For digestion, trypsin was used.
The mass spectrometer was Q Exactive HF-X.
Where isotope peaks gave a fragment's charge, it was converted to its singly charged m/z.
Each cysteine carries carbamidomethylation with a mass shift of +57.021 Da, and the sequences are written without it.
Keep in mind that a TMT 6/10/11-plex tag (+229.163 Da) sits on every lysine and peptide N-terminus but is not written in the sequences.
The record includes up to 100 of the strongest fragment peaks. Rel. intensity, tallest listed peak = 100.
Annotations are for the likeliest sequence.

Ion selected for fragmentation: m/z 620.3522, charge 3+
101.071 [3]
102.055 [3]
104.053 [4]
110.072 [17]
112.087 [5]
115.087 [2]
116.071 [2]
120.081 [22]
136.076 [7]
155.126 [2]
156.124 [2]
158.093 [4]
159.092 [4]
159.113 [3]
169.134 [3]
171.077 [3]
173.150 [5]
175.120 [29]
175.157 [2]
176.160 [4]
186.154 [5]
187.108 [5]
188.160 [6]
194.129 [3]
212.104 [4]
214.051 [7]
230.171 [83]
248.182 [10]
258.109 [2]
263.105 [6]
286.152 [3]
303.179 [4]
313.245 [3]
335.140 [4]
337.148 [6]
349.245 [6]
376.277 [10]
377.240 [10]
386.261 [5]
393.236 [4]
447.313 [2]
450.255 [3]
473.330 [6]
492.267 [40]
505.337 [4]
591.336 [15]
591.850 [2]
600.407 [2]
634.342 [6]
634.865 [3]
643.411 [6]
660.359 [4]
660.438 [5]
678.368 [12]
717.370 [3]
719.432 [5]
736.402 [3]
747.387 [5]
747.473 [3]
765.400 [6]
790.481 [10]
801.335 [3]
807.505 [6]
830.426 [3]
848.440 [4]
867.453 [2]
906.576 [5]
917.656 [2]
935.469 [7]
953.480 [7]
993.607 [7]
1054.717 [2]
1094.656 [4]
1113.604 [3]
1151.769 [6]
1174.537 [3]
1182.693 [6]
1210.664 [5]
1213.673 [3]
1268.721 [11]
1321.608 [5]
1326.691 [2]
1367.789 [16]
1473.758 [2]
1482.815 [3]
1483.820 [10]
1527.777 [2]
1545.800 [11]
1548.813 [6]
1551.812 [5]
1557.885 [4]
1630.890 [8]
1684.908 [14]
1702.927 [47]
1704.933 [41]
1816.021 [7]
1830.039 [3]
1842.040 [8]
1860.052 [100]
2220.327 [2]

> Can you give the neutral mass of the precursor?
Using (m/z − 1.00728) × 3, the mass is 1858.035 Da.

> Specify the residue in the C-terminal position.
R, that is, arginine.

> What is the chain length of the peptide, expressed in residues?
Residues: 12.

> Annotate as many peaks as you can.
ion	m/z
imm. Q	101.071
imm. R-17	112.087
imm. F	120.081
y1-17	158.093
y1	175.120
cleaved tag	230.171
y2-17	286.152
y2	303.179
a1	349.245
b1	377.240
b2	492.267
b3	591.336
y9^2	634.865
y3-17	643.411
b4-18	660.359
y3	660.438
b4	678.368
b5-18	747.387
b5	765.400
y4-17	790.481
y4	807.505
b6-18	848.440
y5	906.576
b7-18	935.469
b7	953.480
y6	993.607
y7	1094.656
y9	1268.721
y10	1367.789
y11	1482.815

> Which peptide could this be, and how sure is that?
FDVSSTSVFKQR, probability 0.99